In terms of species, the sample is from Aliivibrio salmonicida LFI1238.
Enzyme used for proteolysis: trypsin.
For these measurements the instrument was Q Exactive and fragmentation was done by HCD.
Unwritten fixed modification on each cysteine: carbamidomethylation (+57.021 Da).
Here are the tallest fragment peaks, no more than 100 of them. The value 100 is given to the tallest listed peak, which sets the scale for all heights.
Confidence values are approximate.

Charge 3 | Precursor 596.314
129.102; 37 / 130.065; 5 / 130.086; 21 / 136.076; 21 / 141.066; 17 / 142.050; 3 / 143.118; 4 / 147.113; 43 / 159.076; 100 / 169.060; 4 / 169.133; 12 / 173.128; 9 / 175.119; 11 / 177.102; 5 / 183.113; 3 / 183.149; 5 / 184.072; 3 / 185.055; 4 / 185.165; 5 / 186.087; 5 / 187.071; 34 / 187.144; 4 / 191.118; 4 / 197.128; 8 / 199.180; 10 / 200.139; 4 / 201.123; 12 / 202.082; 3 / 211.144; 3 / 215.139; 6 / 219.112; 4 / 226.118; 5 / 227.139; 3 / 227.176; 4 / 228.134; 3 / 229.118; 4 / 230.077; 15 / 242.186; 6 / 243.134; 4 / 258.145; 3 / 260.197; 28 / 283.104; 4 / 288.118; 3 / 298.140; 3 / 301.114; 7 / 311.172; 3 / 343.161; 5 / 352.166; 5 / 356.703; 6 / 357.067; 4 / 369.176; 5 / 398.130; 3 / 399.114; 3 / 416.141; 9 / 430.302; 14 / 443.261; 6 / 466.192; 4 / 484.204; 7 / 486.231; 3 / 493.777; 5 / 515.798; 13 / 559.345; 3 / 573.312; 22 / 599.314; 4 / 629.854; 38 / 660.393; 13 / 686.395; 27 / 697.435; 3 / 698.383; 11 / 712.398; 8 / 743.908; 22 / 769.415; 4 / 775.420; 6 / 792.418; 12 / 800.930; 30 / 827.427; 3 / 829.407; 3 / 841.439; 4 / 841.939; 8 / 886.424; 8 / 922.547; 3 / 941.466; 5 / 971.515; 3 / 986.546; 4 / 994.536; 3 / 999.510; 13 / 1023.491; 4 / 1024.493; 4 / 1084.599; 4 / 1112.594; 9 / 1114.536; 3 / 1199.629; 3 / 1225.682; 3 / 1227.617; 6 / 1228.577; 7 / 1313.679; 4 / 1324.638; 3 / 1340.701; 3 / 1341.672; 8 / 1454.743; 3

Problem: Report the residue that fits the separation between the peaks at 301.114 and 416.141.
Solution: Observed 115.027, residue mass 115.027, matched to aspartate (D).

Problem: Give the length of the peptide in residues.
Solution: The peptide has 16 residues.

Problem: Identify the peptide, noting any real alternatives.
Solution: DANDLLDRVDTEGLLK [0.99]

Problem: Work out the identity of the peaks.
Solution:
- 129.10: y1-H2O
- 130.09: y1-NH3
- 147.11: y1
- 159.08: a2
- 169.06: b2-H2O
- 186.09: int(AN)
- 187.07: b2
- 187.14: y3^2
- 199.18: int(LL-CO)
- 201.12: int(DL-CO)
- 202.08: int(ND-CO)
- 227.18: int(LL)
- 229.12: int(DL)
- 230.08: int(ND)
- 242.19: y2-H2O
- 260.20: y2
- 283.10: b3-H2O
- 288.12: int(TEG)
- 301.11: b3
- 343.16: int(NDL)
- 398.13: b4-H2O
- 399.11: b4-NH3
- 416.14: b4
- 430.30: y4
- 486.23: int(DRVD)
- 515.80: y9^2
- 559.35: y5
- 573.31: y10^2
- 629.85: y11^2
- 660.39: y6
- 686.40: y12^2
- 743.91: y13^2
- 775.42: y7
- 792.42: y14-NH3^2
- 800.93: y14^2
- 1228.58: b11